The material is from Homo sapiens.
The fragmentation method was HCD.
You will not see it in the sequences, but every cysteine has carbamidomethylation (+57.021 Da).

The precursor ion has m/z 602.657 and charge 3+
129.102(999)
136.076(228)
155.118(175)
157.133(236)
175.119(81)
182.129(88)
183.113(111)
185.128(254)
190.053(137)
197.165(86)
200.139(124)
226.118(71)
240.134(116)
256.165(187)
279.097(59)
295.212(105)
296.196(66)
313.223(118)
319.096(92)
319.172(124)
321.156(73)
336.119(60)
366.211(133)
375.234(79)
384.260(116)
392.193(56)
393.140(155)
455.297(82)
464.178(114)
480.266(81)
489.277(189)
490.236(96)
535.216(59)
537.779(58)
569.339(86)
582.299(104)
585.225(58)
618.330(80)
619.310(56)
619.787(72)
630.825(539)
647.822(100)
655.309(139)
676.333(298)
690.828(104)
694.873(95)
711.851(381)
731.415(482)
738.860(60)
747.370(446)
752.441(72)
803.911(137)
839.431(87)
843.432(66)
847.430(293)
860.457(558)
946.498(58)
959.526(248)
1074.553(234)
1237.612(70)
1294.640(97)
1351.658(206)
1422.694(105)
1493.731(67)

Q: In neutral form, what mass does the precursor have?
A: Applying (m/z − 1.00728) × 3 yields 1804.949 Da.

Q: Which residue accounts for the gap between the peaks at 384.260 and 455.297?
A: The difference is 71.037, which corresponds to alanine (A), residue mass 71.037.

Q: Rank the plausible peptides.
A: {"KALAAGGYDVEKNNSRI": "99%"}

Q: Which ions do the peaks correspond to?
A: 136.076: imm(Y); 157.133: int(AL-CO); 182.129: b2-H2O+; 183.113: b2-NH3+; 185.128: int(AL); 200.139: b2+; 256.165: int(ALA); 279.097: int(YD); 295.212: b3-H2O+; 296.196: b3-NH3+; 313.223: b3+; 336.119: int(GYD); 366.211: y6++; 375.234: y3+; 384.260: b4+; 393.140: int(GGYD); 455.297: b5+; 480.266: y8++; 489.277: y4+; 537.779: y9++; 569.339: b7+; 619.310: y10++; 647.822: y11++; 676.333: y12++; 711.851: y13++; 731.415: y6+; 738.860: y14-NH3++; 747.370: y14++; 803.911: y15++; 839.431: y16++; 843.432: y7-NH3+; 847.430: b9+; 860.457: y7+; 946.498: b10+; 959.526: y8+; 1074.553: y9+; 1237.612: y10+; 1294.640: y11+; 1351.658: y12+; 1422.694: y13+; 1493.731: y14+